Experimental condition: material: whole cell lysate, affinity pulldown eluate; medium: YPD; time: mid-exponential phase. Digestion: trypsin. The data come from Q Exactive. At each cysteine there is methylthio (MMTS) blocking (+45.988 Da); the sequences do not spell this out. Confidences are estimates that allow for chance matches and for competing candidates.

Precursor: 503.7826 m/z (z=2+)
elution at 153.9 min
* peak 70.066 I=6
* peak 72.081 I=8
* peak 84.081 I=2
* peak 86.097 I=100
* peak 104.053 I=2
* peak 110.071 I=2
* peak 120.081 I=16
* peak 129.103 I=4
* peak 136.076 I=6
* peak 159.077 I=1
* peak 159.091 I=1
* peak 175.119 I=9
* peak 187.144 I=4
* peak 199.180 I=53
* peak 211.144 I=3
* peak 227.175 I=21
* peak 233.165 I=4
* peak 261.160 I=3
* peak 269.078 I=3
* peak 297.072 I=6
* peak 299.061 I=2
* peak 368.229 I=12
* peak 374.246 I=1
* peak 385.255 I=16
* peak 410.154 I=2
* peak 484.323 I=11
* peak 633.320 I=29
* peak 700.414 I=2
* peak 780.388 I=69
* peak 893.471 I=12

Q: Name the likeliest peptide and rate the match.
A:
  ILFCVPLR: 99%

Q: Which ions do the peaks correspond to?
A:
ion	m/z
y1 +R	175.12
y3 +PL	385.26
y4 +V	484.32
y5 +C	633.32
y6 +F	780.39
y7 +L	893.47
b2 +IL	227.18
b3 +F	374.25
y3-NH3	368.23
a2	199.18
internal PL	211.14
internal LF-CO	233.17
internal LF	261.16
internal FC-CO	269.08
internal FC	297.07
internal LFC	410.15
immonium P	70.07
immonium V	72.08
immonium L/I	86.10
immonium F	120.08

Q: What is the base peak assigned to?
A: What appears at m/z 86.097 is immonium L/I, namely the immonium ion of leucine or isoleucine.

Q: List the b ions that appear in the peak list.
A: b2 and b3.